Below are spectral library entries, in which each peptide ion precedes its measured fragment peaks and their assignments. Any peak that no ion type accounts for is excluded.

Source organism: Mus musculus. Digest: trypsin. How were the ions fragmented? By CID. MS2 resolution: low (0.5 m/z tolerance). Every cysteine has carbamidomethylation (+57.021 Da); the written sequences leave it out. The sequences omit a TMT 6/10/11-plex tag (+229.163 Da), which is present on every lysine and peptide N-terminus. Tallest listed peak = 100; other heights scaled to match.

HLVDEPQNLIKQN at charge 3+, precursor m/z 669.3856
picco 638.4 int. 100 = b9++
picco 625.3 int. 63 = b12+++
picco 873.5 int. 42 = b11++
picco 694.8 int. 38 = b10++
picco 618.2 int. 31 = y3+
picco 731.3 int. 27 = y4+
picco 582.7 int. 21 = b11+++
picco 592.4 int. 18 = y8++
picco 581.7 int. 17 = b8++
picco 823.3 int. 11 = b5+
picco 524.8 int. 8 = b7++
picco 844.3 int. 4 = y5+
picco 261.1 int. 4 = y2+
picco 732.3 int. 4 = y4+ isotope
Chance of being right: 99%

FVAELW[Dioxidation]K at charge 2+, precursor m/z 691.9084
picco 907.3 int. 100 = y5+
picco 676.4 int. 86 = b4+
picco 377.2 int. 84 = b1+
picco 1006.4 int. 71 = y6+
picco 707.2 int. 64 = y3+
picco 476.3 int. 63 = b2+
picco 547.2 int. 54 = b3+
picco 836.4 int. 52 = y4+
picco 594.3 int. 48 = y2+
picco 789.3 int. 48 = b5+
picco 682.8 int. 42 = prec-H2O++
picco 376.2 int. 27 = y1+
picco 349.3 int. 22 = a1+
picco 908.4 int. 17 = y5+ isotope
picco 448.2 int. 16 = a2+
Chance of being right: 90%